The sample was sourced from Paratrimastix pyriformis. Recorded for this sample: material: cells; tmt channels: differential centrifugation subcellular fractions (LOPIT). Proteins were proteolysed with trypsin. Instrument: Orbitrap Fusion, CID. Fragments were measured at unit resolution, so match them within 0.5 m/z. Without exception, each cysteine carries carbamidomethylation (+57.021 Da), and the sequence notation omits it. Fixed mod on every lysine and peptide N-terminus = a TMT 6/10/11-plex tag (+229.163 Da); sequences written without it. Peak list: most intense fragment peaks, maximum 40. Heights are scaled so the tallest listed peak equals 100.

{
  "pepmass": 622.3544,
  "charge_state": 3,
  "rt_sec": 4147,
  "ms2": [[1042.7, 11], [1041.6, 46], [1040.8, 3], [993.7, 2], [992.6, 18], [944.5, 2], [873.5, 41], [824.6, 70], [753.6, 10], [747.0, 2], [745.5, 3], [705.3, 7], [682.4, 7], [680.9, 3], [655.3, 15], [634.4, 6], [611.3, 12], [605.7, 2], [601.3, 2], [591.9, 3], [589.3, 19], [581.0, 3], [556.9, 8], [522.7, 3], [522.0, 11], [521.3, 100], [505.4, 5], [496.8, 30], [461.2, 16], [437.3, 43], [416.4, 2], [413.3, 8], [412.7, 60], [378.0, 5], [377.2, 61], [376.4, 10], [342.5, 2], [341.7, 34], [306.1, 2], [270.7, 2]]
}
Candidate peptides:
#1 AAAPAAAAPAPAAEEK, 99%
Calculated mass: 1864.0460 Da
Precursor mass error: -2.5 ppm
Matched intensity: 88%
Bonds covered: 10 of 15
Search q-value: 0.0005
Protein match: Nascent polypeptide-associated complex subunit beta (PAPYR_10044, A0ABQ8U6W8)
Position in protein: 139-154
Neutral mass: 1864.041 Da
Explained peaks:
376.4: y1
505.4: y2
634.4: y3
705.3: y4
873.5: y6
437.3: y6 2+
944.5: y7
1041.6: y8
521.3: y8 2+
556.9: y9 2+
611.3: b5
682.4: b6
341.7: b6 2+
753.6: b7
377.2: b7 2+
824.6: b8
412.7: b8 2+
461.2: b9 2+
992.6: b10
496.8: b10 2+
581.0: b12 2+
680.9: b14 2+
745.5: b15 2+
993.7: b10 isotope
1042.7: y8 isotope